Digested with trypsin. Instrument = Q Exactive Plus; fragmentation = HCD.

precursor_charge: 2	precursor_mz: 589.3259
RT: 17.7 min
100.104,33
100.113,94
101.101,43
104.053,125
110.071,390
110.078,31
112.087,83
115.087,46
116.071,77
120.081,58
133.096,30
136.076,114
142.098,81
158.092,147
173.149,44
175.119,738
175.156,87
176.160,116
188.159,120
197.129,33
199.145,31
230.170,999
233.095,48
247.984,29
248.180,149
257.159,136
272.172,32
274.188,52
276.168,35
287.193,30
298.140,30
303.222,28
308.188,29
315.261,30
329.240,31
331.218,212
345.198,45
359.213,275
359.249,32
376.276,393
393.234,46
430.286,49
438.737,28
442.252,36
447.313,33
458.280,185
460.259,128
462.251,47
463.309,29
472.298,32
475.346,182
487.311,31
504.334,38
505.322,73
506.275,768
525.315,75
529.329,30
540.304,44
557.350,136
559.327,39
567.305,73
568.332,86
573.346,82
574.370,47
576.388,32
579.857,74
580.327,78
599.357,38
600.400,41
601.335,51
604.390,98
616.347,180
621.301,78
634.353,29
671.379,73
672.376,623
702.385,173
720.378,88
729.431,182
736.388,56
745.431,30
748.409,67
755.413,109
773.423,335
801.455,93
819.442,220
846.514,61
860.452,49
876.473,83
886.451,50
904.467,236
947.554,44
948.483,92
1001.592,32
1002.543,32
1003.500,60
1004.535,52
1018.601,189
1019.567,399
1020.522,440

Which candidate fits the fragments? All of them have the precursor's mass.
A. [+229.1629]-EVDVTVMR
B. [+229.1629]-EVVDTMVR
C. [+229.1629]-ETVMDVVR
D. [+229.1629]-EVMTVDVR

Final answer: B, [+229.1629]-EVVDTMVR. The counts of b and y ions that match are 8 for A, 12 for B, 7 for C and 7 for D.

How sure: 99%
Fragment ions: {"104.05": "M immonium", "112.09": "R-NH3 immonium", "158.09": "y1-NH3", "175.12": "y1", "230.17": "cleaved tag", "257.16": "y2-NH3", "274.19": "y2", "331.22": "a1", "359.21": "b1", "430.29": "a2", "458.28": "b2", "506.28": "y4", "557.35": "b3", "580.33": "p-H2O++", "621.30": "y5", "672.38": "b4", "720.38": "y6", "745.43": "a5", "755.41": "b5-H2O", "773.42": "b5", "819.44": "y7", "876.47": "a6", "886.45": "b6-H2O", "904.47": "b6"}